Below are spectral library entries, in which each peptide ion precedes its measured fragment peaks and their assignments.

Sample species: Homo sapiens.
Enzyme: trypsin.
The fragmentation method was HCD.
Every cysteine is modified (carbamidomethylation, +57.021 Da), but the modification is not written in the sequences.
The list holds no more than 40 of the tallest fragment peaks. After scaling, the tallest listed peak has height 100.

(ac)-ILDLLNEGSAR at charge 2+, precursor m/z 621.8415
(120.082,3.3) (128.099,2.0) (128.108,43.8)(a1+) (156.103,31.1)(b1+) (158.093,7.1)(y1-NH3+) (175.120,26.7)(y1+) (183.114,7.2) (199.181,3.4) (201.125,15.1)(LD-CO internal) (229.120,75.2)(LD internal)
(246.158,7.8)(y2+) (269.188,26.4)(b2+) (284.012,3.4) (296.199,9.5) (316.161,1.6)(y3-NH3+) (333.191,15.7)(y3+) (342.204,17.2)(LDL internal) (357.178,1.8)(LNE internal) (373.186,3.5)(y4-NH3+) (384.216,74.1)(b3+)
(390.162,3.7) (390.212,66.9)(y4+) (409.286,9.0) (447.707,2.1) (469.307,8.1)(a4+) (497.301,19.9)(b4+) (501.245,11.0)(y5-H2O+) (519.256,25.6)(y5+) (598.268,5.9) (615.285,2.4)(y6-H2O+)
(616.275,21.5)(y6-NH3+) (617.268,2.2) (633.299,100.0)(y6+) (729.362,9.5)(y7-NH3+) (746.384,80.4)(y7+) (842.443,3.2)(y8-NH3+) (859.474,29.3)(y8+) (957.476,7.2)(y9-NH3+) (974.497,30.6)(y9+) (1070.549,2.1)(y10-NH3+)
Match confidence: 0.99

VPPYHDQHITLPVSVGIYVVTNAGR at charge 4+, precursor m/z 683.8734
(110.072,2.6)(immonium H) (119.050,2.2) (129.066,2.3)(AG internal) (136.076,78.9)(immonium Y) (169.134,15.9)(a2+) (171.150,6.2) (175.119,3.4)(y1+) (197.129,10.5)(b2+) (235.144,14.1)(YV-CO internal) (263.139,9.9)(YV internal)
(266.151,6.3) (303.178,2.8)(y3+) (355.070,2.4) (359.030,2.7) (417.221,23.9)(y4+) (429.089,14.3) (440.251,9.3)(PVSVG internal) (518.269,67.1)(y5+) (553.335,2.4)(PVSVGI internal) (610.263,2.9)(PPYHD internal)
(617.338,100.0)(y6+) (642.333,2.7)(b11-H2O++) (642.834,2.8)(b11-H2O++ isotope) (651.336,2.4)(b11++) (716.407,57.7)(y7+) (722.063,6.4) (749.398,2.7)(b13++) (784.411,5.3) (792.915,5.9)(b14++) (821.424,2.4)
(833.945,3.4) (870.959,19.3)(b16++) (871.460,22.5)(b16++ isotope) (879.470,46.9)(y8+) (927.501,5.6)(b17++) (1049.576,8.5)(y10+) (1087.532,3.0)(b9+) (1202.596,6.1) (1283.656,3.1)(b11-H2O+) (1301.665,15.7)(b11+)
Match confidence: 0.99

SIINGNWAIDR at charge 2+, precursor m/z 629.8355
(128.108,1.9) (173.130,100.0)(a2+) (175.120,23.9)(y1+) (183.114,1.7)(b2-H2O+) (199.181,3.1) (200.141,3.3)(IN-CO internal) (201.125,54.4)(b2+) (228.135,8.5)(IN internal) (269.188,1.8) (284.010,3.2)
(290.148,13.0)(y2+) (301.143,1.6) (314.210,9.0)(b3+) (350.985,15.1) (403.233,13.5)(y3+) (474.270,22.6)(y4+) (496.998,1.7) (512.755,6.0) (513.249,1.7) (520.774,4.3)(y9-H2O++)
(521.267,5.3)(y9-NH3++) (526.205,2.8) (529.779,1.7)(y9++) (639.297,1.9) (660.350,21.9)(y5+) (666.345,1.6) (697.405,2.9) (774.399,15.5)(y6+) (814.389,3.7)(y7-NH3+) (831.416,59.7)(y7+)
(845.451,5.8) (910.418,4.2) (911.409,2.8) (928.435,14.6)(y8-NH3+) (945.460,98.8)(y8+) (956.430,3.6) (1041.517,14.2)(y9-NH3+) (1058.545,66.9)(y9+) (1069.513,7.9) (1070.532,3.1)
Match confidence: 0.99

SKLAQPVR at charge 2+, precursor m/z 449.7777
(129.102,39.0) (149.045,2.1) (167.055,4.4) (168.055,2.2) (169.052,9.2) (173.092,2.4) (175.118,5.4)(y1+) (185.126,2.2) (198.123,3.9)(b2-H2O+) (216.134,15.7)(b2+)
(223.064,2.2) (227.040,4.4) (270.182,2.4) (284.009,2.5) (311.205,3.6)(b3-H2O+) (313.023,3.9) (313.184,3.5)(b6++) (329.218,9.1)(b3+) (330.951,4.7) (343.014,2.9)
(345.013,3.3) (346.927,2.6) (346.995,2.7) (352.467,2.1) (354.211,3.8)(y3-NH3+) (360.026,4.5) (361.026,53.6) (363.024,100.0) (371.237,9.3)(y3+) (433.084,11.2)
(433.269,2.6) (499.294,4.7)(y4+) (565.068,2.5) (568.731,2.8) (570.334,43.6)(y5+) (683.420,64.5)(y6+) (683.534,2.5) (871.738,2.8) (903.154,2.8) (907.418,2.6)
Match confidence: 0.90
Runners-up: SKIAQPVR - 0.10